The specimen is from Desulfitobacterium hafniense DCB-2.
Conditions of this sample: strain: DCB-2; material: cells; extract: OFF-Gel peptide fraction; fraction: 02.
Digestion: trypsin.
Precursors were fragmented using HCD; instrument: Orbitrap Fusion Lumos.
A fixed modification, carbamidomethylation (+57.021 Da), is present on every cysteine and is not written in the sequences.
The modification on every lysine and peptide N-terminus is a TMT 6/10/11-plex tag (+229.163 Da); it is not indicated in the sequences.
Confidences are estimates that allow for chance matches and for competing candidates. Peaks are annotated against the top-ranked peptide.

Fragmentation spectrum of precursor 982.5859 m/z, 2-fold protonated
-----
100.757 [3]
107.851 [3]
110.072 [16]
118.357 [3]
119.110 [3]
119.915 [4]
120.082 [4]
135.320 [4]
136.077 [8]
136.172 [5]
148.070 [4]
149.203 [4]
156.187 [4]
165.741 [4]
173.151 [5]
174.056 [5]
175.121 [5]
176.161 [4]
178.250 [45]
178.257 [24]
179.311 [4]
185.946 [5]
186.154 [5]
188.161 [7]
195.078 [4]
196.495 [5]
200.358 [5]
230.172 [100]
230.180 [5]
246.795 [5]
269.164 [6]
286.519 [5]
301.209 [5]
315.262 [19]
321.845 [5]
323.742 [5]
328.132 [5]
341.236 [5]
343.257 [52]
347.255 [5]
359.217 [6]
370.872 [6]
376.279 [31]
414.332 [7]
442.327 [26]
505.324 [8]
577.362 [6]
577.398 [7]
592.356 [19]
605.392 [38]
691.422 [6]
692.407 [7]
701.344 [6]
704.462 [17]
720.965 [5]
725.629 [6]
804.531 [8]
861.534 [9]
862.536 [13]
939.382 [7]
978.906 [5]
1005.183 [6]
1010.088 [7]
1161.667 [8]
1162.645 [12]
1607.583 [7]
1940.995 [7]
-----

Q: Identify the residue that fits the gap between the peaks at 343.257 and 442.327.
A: The observed gap, 99.070, agrees with the residue mass of valine (V), 99.068.

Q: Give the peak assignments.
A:
- imm Y, 136.077
- whole tag, 230.172
- a(1), 315.262
- b(1), 343.257
- y(1), 376.279
- a(2), 414.332
- b(2), 442.327
- y(2), 505.324
- a(3), 577.398
- y(3), 592.356
- b(3), 605.392
- y(4), 691.422
- b(4), 704.462
- y(6), 861.534

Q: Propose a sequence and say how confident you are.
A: LVYVVGQDGIVSEK - firm, 99%

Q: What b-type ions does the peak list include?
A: b1, b2, b3 and b4.

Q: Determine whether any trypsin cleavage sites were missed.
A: No missed cleavages.

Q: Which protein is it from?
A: Efflux transporter, RND family, MFP subunit (Dhaf_1550, B8FP75), residues 355 to 368.

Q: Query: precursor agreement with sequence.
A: The error is +9.0 ppm relative to the theoretical m/z of 982.5771.